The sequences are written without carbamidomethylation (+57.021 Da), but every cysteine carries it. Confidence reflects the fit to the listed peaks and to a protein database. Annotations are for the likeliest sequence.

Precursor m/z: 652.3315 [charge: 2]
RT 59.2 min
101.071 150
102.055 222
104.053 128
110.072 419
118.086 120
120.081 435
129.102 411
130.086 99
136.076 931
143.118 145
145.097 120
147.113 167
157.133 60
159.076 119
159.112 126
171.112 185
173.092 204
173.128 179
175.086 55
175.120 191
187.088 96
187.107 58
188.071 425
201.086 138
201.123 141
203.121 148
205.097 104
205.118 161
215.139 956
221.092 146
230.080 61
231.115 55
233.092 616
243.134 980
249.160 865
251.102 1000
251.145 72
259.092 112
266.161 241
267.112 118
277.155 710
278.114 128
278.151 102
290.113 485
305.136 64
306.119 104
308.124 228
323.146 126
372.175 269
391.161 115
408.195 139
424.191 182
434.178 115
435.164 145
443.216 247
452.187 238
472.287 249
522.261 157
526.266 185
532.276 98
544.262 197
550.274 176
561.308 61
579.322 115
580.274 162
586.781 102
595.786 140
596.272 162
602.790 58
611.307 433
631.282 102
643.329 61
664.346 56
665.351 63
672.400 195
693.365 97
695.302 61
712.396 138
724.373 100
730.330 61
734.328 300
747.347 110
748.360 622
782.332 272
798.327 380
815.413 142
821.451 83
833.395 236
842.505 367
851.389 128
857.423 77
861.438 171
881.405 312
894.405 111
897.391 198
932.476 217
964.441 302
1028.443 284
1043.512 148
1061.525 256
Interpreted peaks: y1 (118.086), y2 (205.118), y5 (611.307), y6 (748.360), y7 (861.438), y8 (932.476), y9 (1061.525), y10^2 (595.786), b2 (243.134), b3 (372.175), b4 (443.216), b7 (821.451), b9^2 (550.274), y2-H2O (187.107), y9-H2O (1043.512), y9-H2O^2 (522.261), y10-H2O^2 (586.781), a2 (215.139), prec-H2O^2 (643.329), imm. E (102.055), imm. H (110.072), imm. Y (136.076)
Peptide candidates:
  LEEALHKYDSV	0.99
Monoisotopic mass: 1302.6456 Da | Precursor mass error: +2.2 ppm | Backbone bonds with an ion: 9 of 10 | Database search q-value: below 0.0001 | From protein: Sorting nexin-18 (Snx18, Q91ZR2) | Location: 604-614 | Order not shown by the fragments: Y8-D9

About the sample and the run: Source species: Mus musculus. Recorded for this sample: strain: Pkd1 flox/flox; Pax8rtTA; TetOCre; material: primary kidney cell culture; extract: anti-Anks3 immunoprecipitate, 75 kDa gel band. enzyme=trypsin. The experiment used Q Exactive Plus as its mass spectrometer.